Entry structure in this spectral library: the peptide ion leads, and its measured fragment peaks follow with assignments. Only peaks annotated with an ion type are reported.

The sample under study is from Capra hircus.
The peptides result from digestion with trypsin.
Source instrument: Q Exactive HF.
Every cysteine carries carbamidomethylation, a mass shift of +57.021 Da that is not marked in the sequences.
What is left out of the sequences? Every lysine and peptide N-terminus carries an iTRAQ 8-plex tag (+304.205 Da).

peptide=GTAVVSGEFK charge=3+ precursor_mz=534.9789
• 102.055	24% = imm E
• 145.061	14% = int. SG
• 159.077	6% = int. GE-CO
• 187.072	14% = int. GE
• 187.108	6% = int. VS
• 274.103	9% = int. SGE
• 299.696	7% = y(2)^2
• 362.231	16% = b(1)
• 435.284	5% = a(2)
• 445.267	21% = b(2)-H2O
• 451.314	65% = y(1)
• 463.278	40% = b(2)
• 506.321	22% = a(3)
• 516.304	19% = b(3)-H2O
• 598.384	32% = y(2)
• 605.390	22% = a(4)
• 615.375	4% = b(4)-H2O
• 633.383	100% = b(4)
• 709.423	3% = y(3)-H2O
• 727.423	4% = y(3)
• 732.459	14% = b(5)
• 784.446	10% = y(4)
• 801.479	3% = b(6)-H2O
• 871.485	13% = y(5)
• 876.509	4% = b(7)
Certainty: 0.99